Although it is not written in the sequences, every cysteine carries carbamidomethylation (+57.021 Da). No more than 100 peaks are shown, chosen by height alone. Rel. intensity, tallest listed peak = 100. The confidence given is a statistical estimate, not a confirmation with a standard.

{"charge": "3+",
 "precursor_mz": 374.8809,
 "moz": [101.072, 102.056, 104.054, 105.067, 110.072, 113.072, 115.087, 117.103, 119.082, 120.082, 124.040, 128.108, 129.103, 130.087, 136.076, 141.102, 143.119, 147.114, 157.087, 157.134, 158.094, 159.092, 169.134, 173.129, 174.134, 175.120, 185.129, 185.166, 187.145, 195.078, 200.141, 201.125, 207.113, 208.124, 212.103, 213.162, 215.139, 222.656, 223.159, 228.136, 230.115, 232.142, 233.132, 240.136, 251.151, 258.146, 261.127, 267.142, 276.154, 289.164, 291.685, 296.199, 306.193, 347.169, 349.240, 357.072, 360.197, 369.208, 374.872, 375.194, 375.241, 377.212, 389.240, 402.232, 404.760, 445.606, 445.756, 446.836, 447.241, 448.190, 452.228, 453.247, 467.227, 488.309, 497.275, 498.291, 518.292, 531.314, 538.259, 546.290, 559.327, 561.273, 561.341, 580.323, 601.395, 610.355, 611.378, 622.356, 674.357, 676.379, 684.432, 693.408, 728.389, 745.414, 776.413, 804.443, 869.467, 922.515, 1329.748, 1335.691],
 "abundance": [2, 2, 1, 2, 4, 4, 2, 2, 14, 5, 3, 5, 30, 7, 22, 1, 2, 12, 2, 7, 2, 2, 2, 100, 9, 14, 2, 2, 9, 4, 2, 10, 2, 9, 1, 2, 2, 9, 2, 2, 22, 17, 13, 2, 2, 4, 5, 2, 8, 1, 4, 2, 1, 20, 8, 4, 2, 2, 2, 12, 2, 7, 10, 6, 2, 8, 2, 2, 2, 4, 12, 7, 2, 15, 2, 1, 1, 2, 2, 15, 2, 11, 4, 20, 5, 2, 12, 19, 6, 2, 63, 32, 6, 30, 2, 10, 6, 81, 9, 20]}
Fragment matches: 101.072 [immonium Q]; 136.076 [immonium Y]; 158.094 [y1-17]; 173.129 [a2]; 174.134 [a2 iso1]; 175.120 [y1]; 201.125 [b2]; 289.164 [y2]; 369.208 [parent-17(3+)]; 452.228 [y3]; 453.247 [y7-17(2+)]; 580.323 [y4]; 676.379 [y5-17]; 693.408 [y5]; 804.443 [y6-17]; 922.515 [y7]
Candidates:
1) SITQIKYNR: 99%
Molecular formula: C49H83N15O15
Monoisotopic mass: 1121.6193 Da
Share of listed intensity explained: 37%
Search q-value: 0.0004
Residues the ladder does not order: S1-I2, T3-Q4

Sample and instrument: Species listed for the study: Homo sapiens and Mus musculus. Polysome or detergent-resistant aggregate proteins precipitated with methanol-chloroform, reduced, alkylated and trypsin digested in urea. Peptides were separated by nanoLC on a C18 EASY-Spray column and analysed by data-dependent MS/MS on a Q Exactive Plus or Orbitrap Elite. Recorded for this sample: method: HCD, Orbitrap MS/MS peak list (MaxQuant). Peptides were produced with trypsin as the protease. Fragment peaks have been charge-reduced to 1+ wherever their charge could be determined.